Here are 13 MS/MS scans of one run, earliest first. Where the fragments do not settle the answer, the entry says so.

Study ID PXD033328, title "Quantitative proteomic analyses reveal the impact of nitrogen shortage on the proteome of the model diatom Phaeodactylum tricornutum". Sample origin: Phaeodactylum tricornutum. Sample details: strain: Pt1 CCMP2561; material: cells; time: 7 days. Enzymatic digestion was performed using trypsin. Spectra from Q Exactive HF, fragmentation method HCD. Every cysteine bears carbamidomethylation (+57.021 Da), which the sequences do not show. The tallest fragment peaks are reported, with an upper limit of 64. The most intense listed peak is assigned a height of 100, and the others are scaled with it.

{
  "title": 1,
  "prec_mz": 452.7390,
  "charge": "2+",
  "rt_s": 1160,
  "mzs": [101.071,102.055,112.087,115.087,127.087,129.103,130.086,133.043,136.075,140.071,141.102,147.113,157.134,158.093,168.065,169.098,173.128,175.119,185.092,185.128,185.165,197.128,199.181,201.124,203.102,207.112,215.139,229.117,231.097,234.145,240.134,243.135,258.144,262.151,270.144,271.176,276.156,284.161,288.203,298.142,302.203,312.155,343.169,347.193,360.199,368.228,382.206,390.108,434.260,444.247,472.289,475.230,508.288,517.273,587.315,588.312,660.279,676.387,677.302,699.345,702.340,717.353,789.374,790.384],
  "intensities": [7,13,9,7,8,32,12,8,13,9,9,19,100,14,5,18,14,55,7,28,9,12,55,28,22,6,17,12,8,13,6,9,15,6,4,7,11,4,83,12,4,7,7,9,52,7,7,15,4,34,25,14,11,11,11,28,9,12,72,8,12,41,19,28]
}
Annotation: y1 +R = 175.119, y2 +L = 288.203, y4 +SP = 472.289, y5 +D = 587.315, y6 +D = 702.340, y7 +S = 789.374, b2 +LS = 201.124, y1-17 = 158.093, y2-17 = 271.176, y3-17 = 368.228, b3-18 = 298.142, a2 = 173.128, R-17 immonium = 112.087, y7 isotope = 790.384
Best hit: LSDDSPLR as its M+2 isotope (highly likely, 90%); alternatively IICNDLR as its M+1 isotope (less likely, 5%)
Another sequence also explains some of the peaks.

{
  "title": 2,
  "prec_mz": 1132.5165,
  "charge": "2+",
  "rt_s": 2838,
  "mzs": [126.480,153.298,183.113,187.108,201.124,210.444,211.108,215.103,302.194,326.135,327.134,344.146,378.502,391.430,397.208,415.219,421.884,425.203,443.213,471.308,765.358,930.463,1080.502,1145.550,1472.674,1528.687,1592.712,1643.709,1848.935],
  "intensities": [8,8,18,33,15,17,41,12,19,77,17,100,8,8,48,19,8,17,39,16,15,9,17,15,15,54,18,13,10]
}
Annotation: y4 = 471.308, y9 = 1080.502, y14 = 1592.712, b3 +EVD = 344.146, b4 +V = 443.213, b2-18 = 211.108, b3-18 = 326.135, b4-18 = 425.203, a2 = 201.124, a4 = 415.219, internal VD-28 = 187.108, internal VD = 215.103
Best hit: EVDVLDGPNDEGEM(ox)FERPAK as its M+1 isotope (highly likely, 90%)

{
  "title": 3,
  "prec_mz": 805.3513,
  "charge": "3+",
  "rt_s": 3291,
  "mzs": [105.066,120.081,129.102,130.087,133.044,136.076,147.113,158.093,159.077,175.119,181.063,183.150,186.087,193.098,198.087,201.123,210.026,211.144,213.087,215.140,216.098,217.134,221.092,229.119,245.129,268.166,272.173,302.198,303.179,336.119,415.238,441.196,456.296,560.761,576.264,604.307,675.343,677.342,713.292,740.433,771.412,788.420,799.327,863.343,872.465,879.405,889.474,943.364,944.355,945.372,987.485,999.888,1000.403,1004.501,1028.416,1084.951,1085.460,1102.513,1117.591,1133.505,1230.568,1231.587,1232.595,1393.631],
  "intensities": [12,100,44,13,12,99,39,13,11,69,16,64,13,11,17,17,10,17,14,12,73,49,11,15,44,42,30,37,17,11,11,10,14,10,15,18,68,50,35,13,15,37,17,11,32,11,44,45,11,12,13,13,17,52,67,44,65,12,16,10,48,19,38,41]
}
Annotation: y1 +R = 175.119, y6 = 677.342, y8 +SD = 879.405, y12^2 = 713.292, y14^2 +GD = 799.327, y15^2 +Q = 863.343, y16^2 +C = 943.364, y17^2 +L = 999.888, y18^2 +G = 1028.416, y19^2 +L = 1084.951, y20^2 +P = 1133.505, b2 +FP = 245.129, b4 +LG = 415.238, y1-17 = 158.093, a2 = 217.134, internal PLG = 268.166, F immonium = 120.081, C(cam) immonium = 133.044, y19^2 isotope = 1085.460
Best hit: FPLGLCQGDCDRDSDCAGTLR as its M+1 isotope (almost certain, 99%)

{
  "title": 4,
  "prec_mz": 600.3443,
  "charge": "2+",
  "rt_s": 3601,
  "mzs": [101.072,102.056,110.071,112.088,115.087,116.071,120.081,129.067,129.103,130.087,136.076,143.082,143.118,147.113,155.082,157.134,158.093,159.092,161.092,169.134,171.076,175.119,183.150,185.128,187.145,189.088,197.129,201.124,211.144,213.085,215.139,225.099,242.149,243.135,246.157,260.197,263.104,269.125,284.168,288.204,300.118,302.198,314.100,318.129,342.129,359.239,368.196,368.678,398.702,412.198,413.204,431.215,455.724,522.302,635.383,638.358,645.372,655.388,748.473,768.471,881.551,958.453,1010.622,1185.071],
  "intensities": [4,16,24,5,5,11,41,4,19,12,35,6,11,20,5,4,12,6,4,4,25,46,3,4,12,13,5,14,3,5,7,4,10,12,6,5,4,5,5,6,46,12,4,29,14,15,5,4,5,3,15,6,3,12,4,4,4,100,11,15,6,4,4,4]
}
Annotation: y1 +R = 175.119, y2 +L = 288.204, y6 = 655.388, y7 +I = 768.471, y8 +L = 881.551, b2 +ST = 189.088, b3 +E = 318.129, b4 +L = 431.215, y1-17 = 158.093, y6-17 = 638.358, b2-18 = 171.076, b3-18 = 300.118, b4-18 = 413.204, a2 = 161.092, internal PG = 155.082, internal IP-28 = 183.150, internal IP = 211.144, internal EL-28 = 215.139, internal EL = 243.135, internal PGN = 269.125, E immonium = 102.056, R-17 immonium = 112.088
Best hit: STELIPGNVLR as its M+1 isotope (almost certain, 99%)

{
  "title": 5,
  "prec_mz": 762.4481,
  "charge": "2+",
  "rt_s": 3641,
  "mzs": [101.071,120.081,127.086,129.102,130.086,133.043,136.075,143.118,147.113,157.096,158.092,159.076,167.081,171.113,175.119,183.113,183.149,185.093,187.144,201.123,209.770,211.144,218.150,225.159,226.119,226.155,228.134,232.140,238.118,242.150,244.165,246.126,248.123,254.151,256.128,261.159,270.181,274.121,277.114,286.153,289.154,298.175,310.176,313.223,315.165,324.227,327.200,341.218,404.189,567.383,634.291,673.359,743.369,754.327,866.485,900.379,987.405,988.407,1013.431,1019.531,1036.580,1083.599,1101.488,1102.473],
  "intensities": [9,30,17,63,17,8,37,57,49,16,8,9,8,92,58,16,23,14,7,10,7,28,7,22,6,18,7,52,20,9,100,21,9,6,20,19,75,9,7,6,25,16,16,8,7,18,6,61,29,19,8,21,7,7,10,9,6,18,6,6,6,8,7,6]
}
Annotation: y1 +K = 147.113, y2 +P = 244.165, y5 +PLI = 567.383, y10 = 1083.599, b2 +AV = 171.113, b3 +V = 270.181, b4 +A = 341.218, y1-18 = 129.102, y1-17 = 130.086, y2-18 = 226.155, a2 = 143.118, a4 = 313.223, internal PLI = 324.227, Q immonium = 101.071
Best hit: AVVAVTDATQPLIPK as its M+1 isotope (almost certain, 99%)

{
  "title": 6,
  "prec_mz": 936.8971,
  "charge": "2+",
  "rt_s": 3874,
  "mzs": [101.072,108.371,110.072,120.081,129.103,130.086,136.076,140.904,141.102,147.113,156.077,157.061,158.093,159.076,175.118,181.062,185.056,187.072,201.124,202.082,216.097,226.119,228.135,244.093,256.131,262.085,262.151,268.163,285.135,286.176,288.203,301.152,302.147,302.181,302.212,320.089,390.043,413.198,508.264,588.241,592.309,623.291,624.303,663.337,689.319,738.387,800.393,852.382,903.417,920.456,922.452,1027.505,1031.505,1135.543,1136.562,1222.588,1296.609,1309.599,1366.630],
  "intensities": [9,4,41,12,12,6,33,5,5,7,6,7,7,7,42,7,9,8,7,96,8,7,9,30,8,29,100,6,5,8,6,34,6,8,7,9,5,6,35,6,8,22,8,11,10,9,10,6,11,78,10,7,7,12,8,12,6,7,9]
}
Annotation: y1 +R = 175.118, y3 +FW = 508.264, y4 +D = 623.291, y7 +PTV = 920.456, y9 +SQ = 1135.543, y10 +S = 1222.588, y11 +S = 1309.599, y12 +G = 1366.630, b2 +DA = 187.072, b3 +G = 244.093, y1-17 = 158.093, y7-17 = 903.417, y8-17 = 1031.505, a2 = 159.076, a3 = 216.097, internal GM(ox)D = 320.089, internal PTVD = 413.198, Q immonium = 101.072, F immonium = 120.081
Best hit: DAGM(ox)DGSSSQPTVDFWR as its M+1 isotope (almost certain, 99%)

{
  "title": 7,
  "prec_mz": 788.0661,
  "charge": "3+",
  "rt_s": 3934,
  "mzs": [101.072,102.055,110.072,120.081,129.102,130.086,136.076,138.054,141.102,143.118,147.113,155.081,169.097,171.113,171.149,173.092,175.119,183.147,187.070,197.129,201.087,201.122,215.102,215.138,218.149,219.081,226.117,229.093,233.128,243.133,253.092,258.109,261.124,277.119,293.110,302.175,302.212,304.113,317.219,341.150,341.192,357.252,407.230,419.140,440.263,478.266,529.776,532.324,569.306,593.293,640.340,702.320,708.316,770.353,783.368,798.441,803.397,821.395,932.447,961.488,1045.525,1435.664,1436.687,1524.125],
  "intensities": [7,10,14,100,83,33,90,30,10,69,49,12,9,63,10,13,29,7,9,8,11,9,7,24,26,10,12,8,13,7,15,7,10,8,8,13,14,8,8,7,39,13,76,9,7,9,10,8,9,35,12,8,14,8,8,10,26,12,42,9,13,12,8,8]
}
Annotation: y1 +K = 147.113, y3 +HG = 341.192, y4 +V = 440.263, y5 +E = 569.306, y6 +A = 640.340, y7 +Y = 803.397, y8 +E = 932.447, y9 +I = 1045.525, b2 +EA = 201.087, b7 = 798.441, y1-18 = 129.102, y1-17 = 130.086, a1 = 102.055, a2 = 173.092, internal AEG = 258.109, H immonium = 110.072, F immonium = 120.081, Y immonium = 136.076
Best hit: EAIKNEIAEGNFIEYAEVHGK as its M+1 isotope (almost certain, 98%)

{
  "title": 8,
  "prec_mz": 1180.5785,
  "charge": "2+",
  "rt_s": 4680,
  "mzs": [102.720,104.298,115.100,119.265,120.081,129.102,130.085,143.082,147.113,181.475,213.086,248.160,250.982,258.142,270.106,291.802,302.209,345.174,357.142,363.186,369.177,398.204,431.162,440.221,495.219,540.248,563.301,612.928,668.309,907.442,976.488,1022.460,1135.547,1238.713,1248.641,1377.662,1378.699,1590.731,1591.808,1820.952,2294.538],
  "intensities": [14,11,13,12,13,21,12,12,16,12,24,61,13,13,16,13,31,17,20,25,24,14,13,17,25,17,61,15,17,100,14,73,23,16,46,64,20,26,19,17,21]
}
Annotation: y1 +K = 147.113, y2 +T = 248.160, y3 +D = 363.186, y5 +SI = 563.301, y9 = 907.442, y10 +D = 1022.460, y11 +L = 1135.547, y12 +L = 1248.641, y13 +E = 1377.662, b3 +GSI = 258.142, b4 +S = 345.174, y1-18 = 129.102, y1-17 = 130.085, internal PN(deam) = 213.086, internal GPN(deam) = 270.106, internal PN(deam)GV = 369.177
Best hit: GSISGPN(deam)GVNVELLDGGTESIDTK (more likely than not, 75%); alternatively GSISGPNGVN(deam)VELLDGGTESIDTK (less likely, 10%); alternatively another sequence or form (less likely, 15%)

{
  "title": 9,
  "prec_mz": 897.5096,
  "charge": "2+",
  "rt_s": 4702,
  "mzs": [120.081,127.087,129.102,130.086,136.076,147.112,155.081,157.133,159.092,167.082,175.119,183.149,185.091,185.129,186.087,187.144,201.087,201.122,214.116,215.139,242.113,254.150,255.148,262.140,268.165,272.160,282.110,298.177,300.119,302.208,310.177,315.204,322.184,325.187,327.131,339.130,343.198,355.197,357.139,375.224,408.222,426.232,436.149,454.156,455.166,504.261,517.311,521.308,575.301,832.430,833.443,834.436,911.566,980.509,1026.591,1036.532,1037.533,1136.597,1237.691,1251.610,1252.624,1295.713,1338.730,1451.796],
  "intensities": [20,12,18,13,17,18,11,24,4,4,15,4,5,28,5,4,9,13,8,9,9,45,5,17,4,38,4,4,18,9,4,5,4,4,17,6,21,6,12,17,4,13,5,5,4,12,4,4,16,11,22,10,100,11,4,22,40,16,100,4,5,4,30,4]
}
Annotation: y1 +R = 175.119, y5 = 517.311, y9 = 911.566, y10 +D = 1026.591, y12 +PN = 1237.691, y13 +T = 1338.730, y14 +L = 1451.796, b3 +ASL = 272.160, b4 +A = 343.198, b10 = 980.509, b3-18 = 254.150, b4-18 = 325.187, a4 = 315.204, internal PND = 327.131, internal LTPN = 426.232
Best hit: ASLALTPNDPVVVVSGVR (almost certain, 99%)

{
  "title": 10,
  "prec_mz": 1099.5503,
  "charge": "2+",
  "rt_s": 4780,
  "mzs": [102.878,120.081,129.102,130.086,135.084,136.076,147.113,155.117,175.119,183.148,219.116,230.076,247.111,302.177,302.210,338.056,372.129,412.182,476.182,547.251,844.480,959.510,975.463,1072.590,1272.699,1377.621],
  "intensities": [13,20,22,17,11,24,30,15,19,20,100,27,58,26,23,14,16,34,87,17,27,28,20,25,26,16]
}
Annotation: y1 +K = 147.113, y7 = 844.480, y8 +D = 959.510, y9 +L = 1072.590, y11 +SL = 1272.699, b2 +M(ox)V = 247.111, b4 +ND = 476.182, y1-18 = 129.102, y1-17 = 130.086, b4-64 = 412.182, a2 = 219.116, internal ND = 230.076, F immonium = 120.081
Best hit: M(ox)VNDVDFSSLLDNKDQIVK as its M+2 isotope (highly likely, 90%)

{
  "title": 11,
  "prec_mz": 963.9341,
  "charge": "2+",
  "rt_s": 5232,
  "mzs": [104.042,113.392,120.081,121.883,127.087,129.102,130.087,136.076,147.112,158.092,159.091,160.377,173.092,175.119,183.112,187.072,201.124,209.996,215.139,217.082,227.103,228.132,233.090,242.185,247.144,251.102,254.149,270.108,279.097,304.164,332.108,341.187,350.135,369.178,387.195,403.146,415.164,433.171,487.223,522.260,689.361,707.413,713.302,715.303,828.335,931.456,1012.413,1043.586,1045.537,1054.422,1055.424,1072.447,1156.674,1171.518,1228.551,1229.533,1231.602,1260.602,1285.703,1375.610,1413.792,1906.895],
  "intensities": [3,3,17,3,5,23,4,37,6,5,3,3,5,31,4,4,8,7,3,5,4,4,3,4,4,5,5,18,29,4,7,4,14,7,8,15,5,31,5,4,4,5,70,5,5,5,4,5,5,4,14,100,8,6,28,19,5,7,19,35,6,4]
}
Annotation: y1 +R = 175.119, y6 = 713.302, y7 +D = 828.335, y9 +PF = 1072.447, y10 +V = 1171.518, y11 +G = 1228.551, y12 +F = 1375.610, b2 +YD = 279.097, b3 +A = 350.135, y1-17 = 158.092, y9-17 = 1055.424, b4-18 = 433.171, a2 = 251.102, internal AT = 173.092, internal TV-18 = 183.112, internal DA = 187.072, internal TV = 201.124, internal VF = 247.144, internal GVP = 254.149, internal VFG = 304.164, F immonium = 120.081, Y immonium = 136.076
Best hit: YDATVFGVPFDGGCTYR as its M+2 isotope (almost certain, 99%)

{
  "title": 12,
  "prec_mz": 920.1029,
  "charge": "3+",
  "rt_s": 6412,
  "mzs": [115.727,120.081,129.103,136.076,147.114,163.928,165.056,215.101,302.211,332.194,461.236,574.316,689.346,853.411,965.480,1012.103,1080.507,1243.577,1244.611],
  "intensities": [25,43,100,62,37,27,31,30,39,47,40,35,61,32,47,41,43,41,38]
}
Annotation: y1 +K = 147.114, y3 +NA = 332.194, y4 +E = 461.236, y5 +L = 574.316, y6 +D = 689.346, y8 +LY = 965.480, y9 +D = 1080.507, y10 +Y = 1243.577, b2 +VD = 215.101, y1-18 = 129.103, F immonium = 120.081, Y immonium = 136.076
Best hit: VDFDKYM(ox)AEINGIYDLYDLENAK as its M+3 isotope (more likely than not, 80%); alternatively VDFDKYM(ox)AEIN(deam)GIYDLYDLENAK as its M+2 isotope (less likely, 10%)
Either deamidation, or the instrument picked a heavier isotope.

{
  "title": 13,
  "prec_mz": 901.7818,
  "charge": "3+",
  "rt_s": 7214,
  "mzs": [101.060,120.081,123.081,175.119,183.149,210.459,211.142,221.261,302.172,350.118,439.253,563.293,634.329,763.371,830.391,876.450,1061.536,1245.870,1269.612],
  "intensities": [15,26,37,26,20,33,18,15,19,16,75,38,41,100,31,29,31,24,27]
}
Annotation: y1 +R = 175.119, y5 = 563.293, y6 +A = 634.329, y7 +E = 763.371, y8 +I = 876.450, y10 +NA = 1061.536, b8 = 830.391, internal PI-28 = 183.149, internal PI = 211.142, internal EVPI = 439.253
Best hit: ATEGKDEVPILDLMENAIEAGPAYR as its M+1 isotope (highly likely, 90%)